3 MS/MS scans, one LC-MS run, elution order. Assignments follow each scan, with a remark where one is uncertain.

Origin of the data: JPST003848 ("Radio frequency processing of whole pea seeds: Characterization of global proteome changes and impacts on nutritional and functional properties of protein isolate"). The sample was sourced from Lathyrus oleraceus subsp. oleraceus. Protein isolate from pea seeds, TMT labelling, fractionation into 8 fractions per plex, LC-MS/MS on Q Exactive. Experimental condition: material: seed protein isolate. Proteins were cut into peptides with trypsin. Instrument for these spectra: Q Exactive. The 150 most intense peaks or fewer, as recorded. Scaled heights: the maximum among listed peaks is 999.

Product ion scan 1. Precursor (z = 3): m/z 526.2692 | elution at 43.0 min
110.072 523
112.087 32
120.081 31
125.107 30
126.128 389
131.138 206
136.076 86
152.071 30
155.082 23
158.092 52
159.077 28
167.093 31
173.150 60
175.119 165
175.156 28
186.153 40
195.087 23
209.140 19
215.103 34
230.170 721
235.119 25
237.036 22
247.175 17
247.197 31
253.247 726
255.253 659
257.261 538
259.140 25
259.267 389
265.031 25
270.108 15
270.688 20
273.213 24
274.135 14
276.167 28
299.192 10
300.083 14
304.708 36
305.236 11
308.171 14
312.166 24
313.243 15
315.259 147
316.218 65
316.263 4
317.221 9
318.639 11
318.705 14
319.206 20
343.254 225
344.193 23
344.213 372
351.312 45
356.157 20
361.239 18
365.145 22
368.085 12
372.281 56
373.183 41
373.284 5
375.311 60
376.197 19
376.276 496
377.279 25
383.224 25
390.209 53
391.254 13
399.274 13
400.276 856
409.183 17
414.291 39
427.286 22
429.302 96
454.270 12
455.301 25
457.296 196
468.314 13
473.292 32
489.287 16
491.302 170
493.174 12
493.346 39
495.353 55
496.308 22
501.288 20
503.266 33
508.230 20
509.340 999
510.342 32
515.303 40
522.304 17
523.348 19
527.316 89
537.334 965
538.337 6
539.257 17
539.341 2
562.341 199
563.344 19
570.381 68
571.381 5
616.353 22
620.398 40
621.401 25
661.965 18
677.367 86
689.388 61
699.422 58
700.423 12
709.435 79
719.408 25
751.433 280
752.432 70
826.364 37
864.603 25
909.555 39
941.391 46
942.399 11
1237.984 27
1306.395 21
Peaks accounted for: 376.276 y1, 491.302 y2, 562.341 y3, 677.367 y4, 826.364 y5, 941.391 y6, 343.254 b1, 400.276 b2, 537.334 b3, 318.705 b4^2+, 751.433 b5, 508.230 b7^2+, 473.292 y2-H2O, 315.259 a1, 372.281 a2, 509.340 a3, 167.093 int(GH-CO), 195.087 int(GH), 215.103 int(VD), 237.036 int(DC[+45.9877]-CO), 265.031 int(DC[+45.9877]), 409.183 int(GHVD), 110.072 immonium H, 230.170 cleaved tag, 126.128 tag reporter, 131.138 tag reporter, 316.263 a1 isotope, 373.284 a2 isotope, 377.279 y1 isotope, 510.342 a3 isotope, 538.337 b3 isotope, 539.341 b3 2nd isotope, 563.344 y3 isotope, 752.432 b5 isotope, 942.399 y6 isotope
Candidate sequences:
1. [+229.1629]-LGHVDC[+45.9877]DADK[+229.1629]	90%
Organism: Pisum sativum | Neutral mass: 1575.786 Da

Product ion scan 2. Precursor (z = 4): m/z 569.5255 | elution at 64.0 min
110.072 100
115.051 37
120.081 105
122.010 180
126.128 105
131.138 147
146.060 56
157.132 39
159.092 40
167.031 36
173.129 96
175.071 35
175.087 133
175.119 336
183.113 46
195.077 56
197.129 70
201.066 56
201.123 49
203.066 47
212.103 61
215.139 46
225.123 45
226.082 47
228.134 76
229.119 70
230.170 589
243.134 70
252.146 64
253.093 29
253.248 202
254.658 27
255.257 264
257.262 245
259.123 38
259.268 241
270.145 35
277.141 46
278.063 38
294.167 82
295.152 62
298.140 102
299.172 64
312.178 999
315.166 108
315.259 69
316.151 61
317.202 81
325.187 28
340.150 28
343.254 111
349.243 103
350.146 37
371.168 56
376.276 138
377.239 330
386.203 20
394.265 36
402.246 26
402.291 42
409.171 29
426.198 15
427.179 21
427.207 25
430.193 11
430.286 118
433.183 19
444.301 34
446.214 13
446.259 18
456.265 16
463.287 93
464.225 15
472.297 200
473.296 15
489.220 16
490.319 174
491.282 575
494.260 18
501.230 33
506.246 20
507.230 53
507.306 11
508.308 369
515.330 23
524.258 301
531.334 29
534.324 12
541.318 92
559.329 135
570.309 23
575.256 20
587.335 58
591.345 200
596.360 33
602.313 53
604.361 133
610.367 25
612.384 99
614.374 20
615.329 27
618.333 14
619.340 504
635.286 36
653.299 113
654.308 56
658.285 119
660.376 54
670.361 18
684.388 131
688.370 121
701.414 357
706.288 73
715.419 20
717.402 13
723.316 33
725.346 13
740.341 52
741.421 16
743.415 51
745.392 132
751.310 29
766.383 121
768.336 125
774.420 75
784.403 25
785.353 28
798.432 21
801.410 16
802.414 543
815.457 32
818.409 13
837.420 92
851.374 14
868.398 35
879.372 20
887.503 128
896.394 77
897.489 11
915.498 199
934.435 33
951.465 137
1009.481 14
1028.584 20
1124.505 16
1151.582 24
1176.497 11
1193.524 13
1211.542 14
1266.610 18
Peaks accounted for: 175.119 y1, 312.178 y2, 427.207 y3, 524.258 y4, 653.299 y5, 766.383 y6, 837.420 y7, 951.465 y8, 1151.582 y10, 1266.610 y11, 377.239 b1, 491.282 b2, 619.340 b3, 768.336 b4, 896.394 b5, 1009.481 b6, 1124.505 b7, 1211.542 b8, 294.167 y2-H2O, 295.152 y2-NH3, 506.246 y4-H2O, 507.230 y4-NH3, 635.286 y5-H2O, 934.435 y8-NH3, 602.313 b3-NH3, 751.310 b4-NH3, 879.372 b5-NH3, 1193.524 b8-H2O, 349.243 a1, 463.287 a2, 591.345 a3, 740.341 a4, 868.398 a5, 298.140 int(LDS-H2O), 299.172 int(INA), 315.166 int(SIN), 316.151 int(LDS), 350.146 int(PDH), 386.203 int(SINA), 430.193 int(DSIN), 110.072 immonium H, 120.081 immonium F, 230.170 cleaved tag, 126.128 tag reporter, 131.138 tag reporter, 654.308 y5 isotope
Candidate sequences:
1. [+229.1629]-FNQC[+45.9877]QLDSINALEPDHR	90%
Neutral mass: 2274.073 Da

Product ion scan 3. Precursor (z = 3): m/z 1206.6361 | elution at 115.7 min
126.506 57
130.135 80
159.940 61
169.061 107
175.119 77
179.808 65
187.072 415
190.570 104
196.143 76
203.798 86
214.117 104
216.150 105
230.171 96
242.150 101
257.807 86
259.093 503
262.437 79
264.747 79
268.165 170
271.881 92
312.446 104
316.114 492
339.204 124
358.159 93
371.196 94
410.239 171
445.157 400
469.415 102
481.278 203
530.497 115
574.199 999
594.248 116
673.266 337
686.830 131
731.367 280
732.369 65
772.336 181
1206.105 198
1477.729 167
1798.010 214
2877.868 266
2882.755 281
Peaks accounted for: 175.119 y1, 187.072 b2, 316.114 b3, 445.157 b4, 574.199 b5, 673.266 b6, 772.336 b7, 169.061 b2-H2O, 214.117 int(AAA), 242.150 int(LQ), 259.093 int(EE), 268.165 int(PVA), 339.204 int(PVAA), 358.159 int(EEV), 371.196 int(AAVE), 410.239 int(PVAAA), 481.278 int(PVAAAA), 130.135 tag reporter
Candidate sequences:
1. [+42.0106]-SGEEEVVAAVEPVAAAAVIPGEPMDIMTALQLVLR	60%
2. anything else	40%
Neutral mass: 3616.886 Da